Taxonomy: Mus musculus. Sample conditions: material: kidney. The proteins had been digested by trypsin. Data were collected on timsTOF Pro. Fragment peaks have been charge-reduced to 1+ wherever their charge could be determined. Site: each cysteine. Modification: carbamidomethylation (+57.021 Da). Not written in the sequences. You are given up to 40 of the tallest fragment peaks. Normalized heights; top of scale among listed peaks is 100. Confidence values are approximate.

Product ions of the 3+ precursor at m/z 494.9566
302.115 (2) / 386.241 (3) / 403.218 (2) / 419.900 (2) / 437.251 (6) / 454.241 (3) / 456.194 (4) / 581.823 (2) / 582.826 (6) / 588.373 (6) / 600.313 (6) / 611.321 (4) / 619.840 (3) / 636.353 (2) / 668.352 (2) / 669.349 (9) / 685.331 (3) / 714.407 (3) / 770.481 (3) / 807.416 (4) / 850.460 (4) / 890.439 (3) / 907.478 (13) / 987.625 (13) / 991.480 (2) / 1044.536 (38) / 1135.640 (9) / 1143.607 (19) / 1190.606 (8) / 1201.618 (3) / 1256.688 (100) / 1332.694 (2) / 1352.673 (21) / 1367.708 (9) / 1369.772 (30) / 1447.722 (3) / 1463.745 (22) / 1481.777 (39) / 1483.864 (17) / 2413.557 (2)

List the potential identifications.
1) LLLVHGHLYYVR (99%)

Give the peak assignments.
437.251 → y3
454.241 → y7++
600.313 → y4
850.460 → y6
907.478 → y7
1044.536 → y8
1143.607 → y9
1256.688 → y10
1369.772 → y11

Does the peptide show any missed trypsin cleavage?
The peptide contains none.

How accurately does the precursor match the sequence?
Expected m/z 494.9575; deviation -1.8 ppm.